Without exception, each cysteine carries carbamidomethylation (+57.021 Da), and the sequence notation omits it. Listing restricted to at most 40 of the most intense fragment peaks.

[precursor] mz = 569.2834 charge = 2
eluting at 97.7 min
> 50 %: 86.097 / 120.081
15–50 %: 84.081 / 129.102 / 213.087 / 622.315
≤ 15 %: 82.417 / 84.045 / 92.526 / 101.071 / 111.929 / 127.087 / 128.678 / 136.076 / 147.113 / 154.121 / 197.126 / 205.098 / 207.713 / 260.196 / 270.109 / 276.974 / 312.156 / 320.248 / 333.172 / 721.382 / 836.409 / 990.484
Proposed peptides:
1. FGPDVAAFADK | near certain, 99%
Modified residues: none
Formula: C53H76N12O16
Error: +1.8 ppm
Matched intensity: 50%
Bond coverage: 7 of 10
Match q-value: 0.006
Stretches of unproven order: A6-F8, A9-D10
Peak identities: 120.081 [immonium F], 84.081 [immonium K-NH3], 129.102 [y(1)-H2O+], 622.315 [y(6)+], 721.382 [y(7)+], 147.113 [y(1)+], 836.409 [y(8)+], 270.109 [int(GPD)], 205.098 [b(2)+], 990.484 [y(10)+], 333.172 [y(3)+]

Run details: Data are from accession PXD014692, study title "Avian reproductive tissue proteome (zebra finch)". The sample material stems from Taeniopygia guttata. The sample: run type: fraction series; extract: RIPA buffer protein extract, SDS-PAGE in-gel tryptic digest. Protein digestion was performed with trypsin. The measurements used Q Exactive as the mass spectrometer and HCD for fragmentation.